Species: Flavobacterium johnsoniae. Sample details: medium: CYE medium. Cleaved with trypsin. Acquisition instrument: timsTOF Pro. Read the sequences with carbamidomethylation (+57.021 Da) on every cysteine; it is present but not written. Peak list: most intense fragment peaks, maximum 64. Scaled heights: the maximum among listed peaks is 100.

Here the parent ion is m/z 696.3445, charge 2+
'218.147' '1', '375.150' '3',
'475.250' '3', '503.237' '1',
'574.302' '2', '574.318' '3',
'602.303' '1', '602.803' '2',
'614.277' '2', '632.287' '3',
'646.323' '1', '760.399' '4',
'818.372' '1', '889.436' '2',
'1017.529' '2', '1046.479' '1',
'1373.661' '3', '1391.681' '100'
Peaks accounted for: 218.147 = y2, 375.150 = b4, 475.250 = y4, 503.237 = b5, 574.318 = y5, 602.303 = y10^2, 614.277 = b6-18, 632.287 = b6, 760.399 = y6, 818.372 = b7, 889.436 = y7, 1017.529 = y8, 1046.479 = b9, 1391.681 = precursor
Assignment: TSGEKEWVEQAK
Probability: 0.99
Precursor mass error: +1.1 ppm; Backbone bonds with an ion: 8 of 11; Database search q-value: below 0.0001; Organism: Flavobacterium johnsoniae; Order not fixed by the main ion series: T1-S2, G3-E4, A11-K12